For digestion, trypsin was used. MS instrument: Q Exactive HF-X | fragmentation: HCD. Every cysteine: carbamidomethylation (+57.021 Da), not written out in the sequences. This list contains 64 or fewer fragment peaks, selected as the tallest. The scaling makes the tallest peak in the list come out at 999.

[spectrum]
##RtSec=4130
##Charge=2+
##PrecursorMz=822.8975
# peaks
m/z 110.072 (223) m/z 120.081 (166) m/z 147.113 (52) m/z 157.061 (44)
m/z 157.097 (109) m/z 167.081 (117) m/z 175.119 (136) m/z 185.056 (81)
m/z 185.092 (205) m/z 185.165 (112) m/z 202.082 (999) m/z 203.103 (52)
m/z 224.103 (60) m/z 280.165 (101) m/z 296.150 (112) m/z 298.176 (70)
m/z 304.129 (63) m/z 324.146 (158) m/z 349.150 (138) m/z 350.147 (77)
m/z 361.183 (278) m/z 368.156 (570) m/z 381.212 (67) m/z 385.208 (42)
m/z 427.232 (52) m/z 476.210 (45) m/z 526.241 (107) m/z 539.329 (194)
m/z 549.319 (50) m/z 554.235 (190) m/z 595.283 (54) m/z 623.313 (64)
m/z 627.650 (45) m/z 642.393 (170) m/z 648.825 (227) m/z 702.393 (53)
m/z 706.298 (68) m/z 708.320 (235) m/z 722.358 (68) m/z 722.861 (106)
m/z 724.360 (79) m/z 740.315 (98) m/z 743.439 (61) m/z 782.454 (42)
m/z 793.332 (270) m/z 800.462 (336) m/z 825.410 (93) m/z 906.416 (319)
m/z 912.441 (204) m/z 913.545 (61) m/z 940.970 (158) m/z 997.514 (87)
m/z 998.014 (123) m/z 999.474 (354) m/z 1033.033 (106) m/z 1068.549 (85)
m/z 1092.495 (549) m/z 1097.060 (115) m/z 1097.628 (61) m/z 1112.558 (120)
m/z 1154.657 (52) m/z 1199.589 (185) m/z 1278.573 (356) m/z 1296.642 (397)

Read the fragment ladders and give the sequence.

Charge 2+ and m/z 822.8975 put the neutral mass of the precursor at 1643.780 Da.

y series, C-terminal residue first, counted from water plus a proton (19.018):
y1 147.113: +128.095 = K
y3 381.212: +234.099 = possibly A + Y, or F + S, or H + P (order not shown)
y5 623.313: +242.101 = possibly N + Q (order not shown)
y6 724.360: +101.047 = T
y7 825.410: +101.050 = T
y8 912.441: +87.031 = S
y9 999.474: +87.033 = S
y10 1112.558: +113.084 = L/I
y11 1199.589: +87.031 = S
y12 1296.642: +97.053 = P
From the last y ion to the whole peptide (MH+): 348.15 = a gap that this step does not resolve

The b series is read from the N-terminus and starts from a proton (1.007):
b2 202.082: +201.075 = possibly N + S (order not shown)
b3 349.150: +147.068 = F

These steps get as far as [201.075]FPSLSSTT[242.101][234.099]K, leaving the gaps open. Leu and Ile weigh the same, so both are written L.

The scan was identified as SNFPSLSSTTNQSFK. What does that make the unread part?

201.075: SN, 201.075 by calculation
242.101: NQ, 242.102 by calculation
234.099: SF, 234.100 by calculation
Whole peptide: calculated 1643.779 Da, measured 1643.780.

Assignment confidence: 99%
Fragment ions: y1 147.11; y3 381.21; y5 623.31; y6 724.36; y7 825.41; y8 912.44; y9 999.47; y10 1112.56; y11 1199.59; y12 1296.64; y12 2+ 648.83; y13 2+ 722.36; b2 202.08; b3 349.15; b2-NH3 185.06; internal PSL-H2O 280.17; internal PSL 298.18; internal PSLS 385.21; Imm-F 120.08; y13 2+ 13C 722.86
Apparently also in the isolation window: TTASPHPNPHGARPTLSTGLAAGPSLGTPSLVAR (4+), giving y1 175.12; b2 203.10; b6 595.28; y6 642.39; y7 743.44; y8 800.46; y9 913.55; y11 1097.63; y12 1154.66